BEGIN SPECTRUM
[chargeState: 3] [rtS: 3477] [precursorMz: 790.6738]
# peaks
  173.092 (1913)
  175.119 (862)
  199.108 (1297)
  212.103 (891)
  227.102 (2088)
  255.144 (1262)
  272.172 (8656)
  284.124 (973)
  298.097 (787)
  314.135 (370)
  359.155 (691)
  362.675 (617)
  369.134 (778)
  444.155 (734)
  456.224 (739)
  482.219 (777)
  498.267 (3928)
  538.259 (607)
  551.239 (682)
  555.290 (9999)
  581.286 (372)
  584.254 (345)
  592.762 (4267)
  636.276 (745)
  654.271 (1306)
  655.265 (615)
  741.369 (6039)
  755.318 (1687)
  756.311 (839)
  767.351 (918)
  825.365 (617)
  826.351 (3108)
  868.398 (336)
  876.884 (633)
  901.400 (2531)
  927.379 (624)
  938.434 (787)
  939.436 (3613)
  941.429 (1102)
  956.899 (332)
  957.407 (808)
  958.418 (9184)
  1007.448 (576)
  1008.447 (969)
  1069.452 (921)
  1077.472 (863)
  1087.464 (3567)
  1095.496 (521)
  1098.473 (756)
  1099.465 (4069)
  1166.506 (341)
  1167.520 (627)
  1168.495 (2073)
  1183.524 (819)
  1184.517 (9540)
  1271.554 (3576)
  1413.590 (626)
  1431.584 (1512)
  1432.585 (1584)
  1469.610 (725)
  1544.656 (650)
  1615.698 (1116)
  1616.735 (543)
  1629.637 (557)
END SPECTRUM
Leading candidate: ATGQ[+0.9840]VC[+57.0215]HALC[+57.0215]SPEGC[+57.0215]WGPEPR, 99%
Modified residues: deamidation on Q4, carbamidomethylation on C6, carbamidomethylation on C10 and carbamidomethylation on C15 | Elemental formula: C98H148N30O33S3 | Intensity explained: 86% | Protein match: Epidermal growth factor receptor (EGFR, P00533) | Residues the ladder does not order: A1-T2, G3-Q4, P18-E19
Peak labels:
173.092,b2
175.119,y1
199.108,internal-PE-CO
212.103,b3-H2O
227.102,internal-PE
255.144,y2-NH3
272.172,y2
284.124,internal-PEG
298.097,internal-C[+57.0215]H
314.135,internal-SPE
359.155,b4
362.675,y6-NH3++
369.134,internal-C[+57.0215]HA
444.155,internal-PEGC[+57.0215]
482.219,internal-C[+57.0215]HAL
498.267,y4
538.259,y5-NH3
555.290,y5
584.254,y10-NH3++
592.762,y10++
636.276,y11++
741.369,y6
755.318,b7
826.351,b8
876.884,y15++
901.400,y7
939.436,b9
956.899,y16++
958.418,y8
1069.452,y9-H2O
1087.464,y9
1099.465,b10
1166.506,y10-H2O
1168.495,b11-H2O
1184.517,y10
1271.554,y11
1431.584,y12
1432.585,y12 M+1
1469.610,b14
1544.656,y13
1615.698,y14
1629.637,b15

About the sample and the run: The biological source of the sample is Homo sapiens. Conditions of this sample: material: cells; extract: EGFR immunoprecipitate; method: AP-MS, Q Exactive. Protease for the digest: trypsin. These are HCD spectra.